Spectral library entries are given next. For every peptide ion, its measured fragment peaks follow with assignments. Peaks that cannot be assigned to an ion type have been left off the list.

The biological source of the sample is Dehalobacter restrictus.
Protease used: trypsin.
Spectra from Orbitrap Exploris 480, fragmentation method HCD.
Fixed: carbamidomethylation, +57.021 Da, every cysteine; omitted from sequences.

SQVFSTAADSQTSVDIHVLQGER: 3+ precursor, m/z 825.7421
1754.869[24] y16
1683.829[39] y15
1568.804[50] y14
1481.772[41] y13
1353.712[173] y12
1252.664[177] y11
1165.633[83] y10
1130.565[23] y21^2
1081.029[78] y20^2
1072.522[27] y20-NH3^2
1072.023[17] y20-H2O^2
1066.563[227] y9
1007.496[76] y19^2
998.990[24] y19-NH3^2
963.979[48] y18^2
954.974[18] y18-H2O^2
951.537[166] y8
913.455[72] y17^2
904.947[23] y17-NH3^2
877.936[84] y16^2
869.427[18] y16-NH3^2
842.418[63] y15^2
838.452[263] y7
784.905[81] y14^2
732.877[21] y13-NH3^2
701.394[140] y6
677.360[32] y12^2
602.325[235] y5
489.242[96] y4
462.234[28] b4
435.221[22] VFST internal
434.240[19] a4
419.730[21] y7^2
361.183[93] y3
359.155[19] TAAD internal
334.176[18] VFS internal
331.161[22] STAA internal
315.166[328] b3
298.140[32] b3-NH3
260.125[18] STA internal
258.109[23] AAD internal
247.144[35] VF internal
242.114[35] STA-H2O internal
235.108[20] FS internal
219.149[55] VF-CO internal
216.098[1000] b2
199.071[67] b2-NH3
198.087[25] b2-H2O
188.103[34] a2
175.119[61] y1
173.092[21] TA internal
120.081[81] imm. F
110.071[21] imm. H
P(correct): 99%

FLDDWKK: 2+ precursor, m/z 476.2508
804.424[186] y6
786.412[11] y6-H2O
691.341[350] y5
674.317[17] y5-NH3
673.329[19] y5-H2O
576.315[77] y4
530.225[16] LDDW internal
491.214[13] b4
461.287[114] y3
417.141[40] DDW internal
402.716[23] y6^2
376.188[12] b3
344.145[39] LDD internal
315.182[66] WK internal
302.113[13] DW internal
275.208[99] y2
274.120[12] DW-CO internal
261.160[47] b2
257.198[19] y2-H2O
233.165[375] a2
229.118[17] LD internal
201.123[15] LD-CO internal
159.092[166] imm. W
147.113[80] y1
130.086[51] y1-NH3
129.102[265] y1-H2O
120.081[1000] imm. F
P(correct): 99%

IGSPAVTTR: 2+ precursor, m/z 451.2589
788.425[1000] y8
731.405[247] y7
644.372[944] y6
547.319[828] y5
476.282[643] y4
385.712[120] y8-H2O^2
377.214[329] y3
357.200[145] y7-H2O^2
322.690[917] y6^2
258.145[196] b3
240.134[120] b3-H2O
175.119[713] y1
171.113[502] b2
158.093[148] y1-NH3
143.118[210] a2
112.087[105] imm. R-NH3
P(correct): 99%

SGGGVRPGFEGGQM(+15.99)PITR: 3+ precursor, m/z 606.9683
1186.550[61] b13
1058.502[167] b12
1001.474[68] b11
944.459[166] b10
940.481[59] y9-CH4SO
916.464[101] a10
875.444[116] y8
866.435[104] y17^2
858.415[58] y8-NH3
837.925[203] y16^2
834.434[212] y17-CH4SO^2
815.417[149] b9
811.442[216] y8-CH4SO
805.924[391] y16-CH4SO^2
800.406[82] y7-H2O
797.412[70] b9-H2O
787.422[73] a9
754.416[59] y7-CH4SO
668.344[63] b8
633.338[280] y5
585.637[216] p-CH4SO^3
569.339[162] y5-CH4SO
514.274[234] b6
486.304[1000] y4
389.248[62] y3
276.169[96] y2
259.103[66] b4
243.656[115] y4^2
215.139[83] IT internal
202.082[59] b3
175.119[229] y1
145.061[344] b2
120.081[150] imm. F
117.066[207] a2
115.050[55] GG internal
112.087[54] imm. R-NH3
P(correct): 99%